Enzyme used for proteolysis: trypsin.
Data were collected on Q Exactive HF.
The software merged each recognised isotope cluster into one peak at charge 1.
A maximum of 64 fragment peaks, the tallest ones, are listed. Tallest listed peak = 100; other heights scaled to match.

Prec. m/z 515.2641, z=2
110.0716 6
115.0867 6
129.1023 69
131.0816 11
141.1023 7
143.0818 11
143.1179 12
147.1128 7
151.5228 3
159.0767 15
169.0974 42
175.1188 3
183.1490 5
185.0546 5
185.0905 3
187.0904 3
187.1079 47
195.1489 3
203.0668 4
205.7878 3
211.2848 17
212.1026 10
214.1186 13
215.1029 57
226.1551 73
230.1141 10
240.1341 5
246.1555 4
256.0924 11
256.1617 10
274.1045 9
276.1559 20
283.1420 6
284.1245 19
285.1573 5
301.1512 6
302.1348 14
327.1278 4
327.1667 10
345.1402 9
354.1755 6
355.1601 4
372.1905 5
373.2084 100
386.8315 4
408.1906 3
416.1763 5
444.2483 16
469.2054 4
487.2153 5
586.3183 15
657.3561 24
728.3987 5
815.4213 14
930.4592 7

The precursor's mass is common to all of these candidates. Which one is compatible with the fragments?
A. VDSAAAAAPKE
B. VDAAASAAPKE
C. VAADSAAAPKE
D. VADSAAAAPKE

Choice A, VDSAAAAAPKE.

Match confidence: 99%
Ions assigned: y3 = 373.21, PK internal = 226.16, b2 = 215.10, a2 = 187.11, AP internal = 169.10, y7 = 657.36, y2 = 276.16, b3-H2O = 284.12, y4 = 444.25, SA internal = 159.08, y6 = 586.32, b3 = 302.13, y9 = 815.42, AAA internal = 214.12, AA internal = 143.08, SA-CO internal = 131.08, DSA-H2O internal = 256.09, SAA internal = 230.11, SAA-H2O internal = 212.10, DSA internal = 274.10, DSAA internal = 345.14, y10 = 930.46, AP-CO internal = 141.10, AA-CO internal = 115.09, SAAA internal = 301.15, y8 = 728.40, DS-H2O internal = 185.05, AAAA internal = 285.16, AAP internal = 240.13, DS internal = 203.07, b4-H2O = 355.16